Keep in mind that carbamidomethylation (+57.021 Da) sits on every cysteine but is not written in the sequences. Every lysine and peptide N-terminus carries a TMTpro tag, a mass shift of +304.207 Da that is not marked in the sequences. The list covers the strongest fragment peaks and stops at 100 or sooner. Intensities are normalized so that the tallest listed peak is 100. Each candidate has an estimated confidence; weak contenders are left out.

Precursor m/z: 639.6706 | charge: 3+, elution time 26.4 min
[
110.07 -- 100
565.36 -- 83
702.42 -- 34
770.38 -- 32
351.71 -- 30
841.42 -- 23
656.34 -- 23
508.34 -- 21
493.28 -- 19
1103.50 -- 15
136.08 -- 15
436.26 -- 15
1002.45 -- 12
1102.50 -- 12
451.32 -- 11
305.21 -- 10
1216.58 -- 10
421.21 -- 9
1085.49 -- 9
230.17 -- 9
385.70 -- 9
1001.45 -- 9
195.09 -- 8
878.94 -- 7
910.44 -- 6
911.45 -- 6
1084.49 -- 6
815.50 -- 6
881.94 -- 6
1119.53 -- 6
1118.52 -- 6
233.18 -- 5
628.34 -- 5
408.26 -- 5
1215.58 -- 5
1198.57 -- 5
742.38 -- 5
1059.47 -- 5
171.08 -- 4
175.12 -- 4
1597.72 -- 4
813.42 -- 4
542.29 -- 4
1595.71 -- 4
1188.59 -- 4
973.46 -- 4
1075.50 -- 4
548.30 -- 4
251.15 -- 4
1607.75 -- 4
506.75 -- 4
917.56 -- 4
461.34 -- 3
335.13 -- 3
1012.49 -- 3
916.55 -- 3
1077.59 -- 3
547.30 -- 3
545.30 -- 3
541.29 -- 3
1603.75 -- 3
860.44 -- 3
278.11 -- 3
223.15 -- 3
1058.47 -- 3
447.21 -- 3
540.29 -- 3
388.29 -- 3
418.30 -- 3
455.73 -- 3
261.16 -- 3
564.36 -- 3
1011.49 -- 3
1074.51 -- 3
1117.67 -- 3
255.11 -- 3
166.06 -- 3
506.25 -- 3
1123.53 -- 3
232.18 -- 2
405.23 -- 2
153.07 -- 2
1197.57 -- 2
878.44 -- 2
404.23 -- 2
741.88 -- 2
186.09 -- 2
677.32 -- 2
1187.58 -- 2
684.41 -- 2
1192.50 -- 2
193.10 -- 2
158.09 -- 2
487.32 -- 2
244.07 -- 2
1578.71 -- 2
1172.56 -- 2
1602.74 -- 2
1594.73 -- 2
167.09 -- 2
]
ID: MGYNACTLHGGK
Conf.: confident
Modifications: only the fixed ones
Mass error: +0.3 ppm
Share of listed intensity explained: 68%
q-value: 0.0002
From protein: Probable ATP-dependent RNA helicase DDX23 (DDX23, Q9BUQ8)
Protein positions: 687-698
Protein's organism: Homo sapiens
Neutral mass: 1915.990 Da
Residues whose order the peaks leave open: none
Peak annotations: y1 451.32, y2 508.34, y3 565.36, y4 702.42, y4(2+) 351.71, y5 815.50, y6 916.55, b1 436.26, b2 493.28, b3 656.34, b4 770.38, b5 841.42, b6 1001.45, b7 1102.50, b8 1215.58, y4-H2O 684.41, b7-H2O 1084.49, b8-H2O 1197.57, a3 628.34, a4 742.38, a5 813.42, a6 973.46, a7 1074.51, a8 1187.58, internal NA-CO 158.09, internal HG-CO 167.09, internal NA 186.09, internal HG 195.09, internal LH-CO 223.15, internal LH 251.15, internal YN 278.11, internal GYN 335.13, imm. H 110.07, imm. Y 136.08, intact tag 305.21, y6 isotope 917.56, b7 isotope 1103.50

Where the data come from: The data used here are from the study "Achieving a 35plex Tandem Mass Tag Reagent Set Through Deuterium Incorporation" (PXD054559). organism=Homo sapiens. Sample conditions: material: cells. The digestion used trypsin. Peptide fragmentation: HCD.